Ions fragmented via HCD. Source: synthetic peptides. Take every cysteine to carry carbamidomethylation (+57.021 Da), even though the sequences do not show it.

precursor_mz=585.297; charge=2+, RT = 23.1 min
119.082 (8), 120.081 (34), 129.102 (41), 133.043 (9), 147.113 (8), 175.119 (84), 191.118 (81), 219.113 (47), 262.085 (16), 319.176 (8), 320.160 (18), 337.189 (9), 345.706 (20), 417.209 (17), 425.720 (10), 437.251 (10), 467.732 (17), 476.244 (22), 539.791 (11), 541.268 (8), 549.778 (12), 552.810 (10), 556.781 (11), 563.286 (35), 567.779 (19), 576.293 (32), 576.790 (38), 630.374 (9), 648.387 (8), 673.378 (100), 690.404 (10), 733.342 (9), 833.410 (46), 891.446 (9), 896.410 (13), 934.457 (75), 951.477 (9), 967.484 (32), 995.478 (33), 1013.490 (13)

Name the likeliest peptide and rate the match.
- AFTCPRYVR (confidence 99%)

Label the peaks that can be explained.
673.378: y(5)-NH3
175.119: y(1)
191.118: a(2)
934.457: y(7)-NH3
219.113: b(2)
833.410: y(6)-NH3
576.790: p-NH3^2
120.081: immonium F
995.478: b(8)
967.484: a(8)
576.293: p-H2O^2
476.244: y(7)^2
345.706: y(5)^2
320.160: b(3)
417.209: y(6)-NH3^2
467.732: y(7)-NH3^2
262.085: int TC
896.410: b(7)
549.778: y(8)^2
425.720: y(6)^2
437.251: y(3)
690.404: y(5)
337.189: y(5)-NH3^2
733.342: b(6)
133.043: immonium C(cam)
951.477: y(7)
541.268: y(8)-NH3^2

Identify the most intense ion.
It is y(5)-NH3 at m/z 673.378: the last 5 residues (PRYVR), charge 1+ after loss of ammonia.

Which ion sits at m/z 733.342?
Identity of m/z 733.342: b(6) - the first 6 residues (AFTCPR), charge 1+.

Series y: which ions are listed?
y1, y3, y5, y6, y7 and y8.

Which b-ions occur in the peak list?
b2, b3, b6, b7 and b8.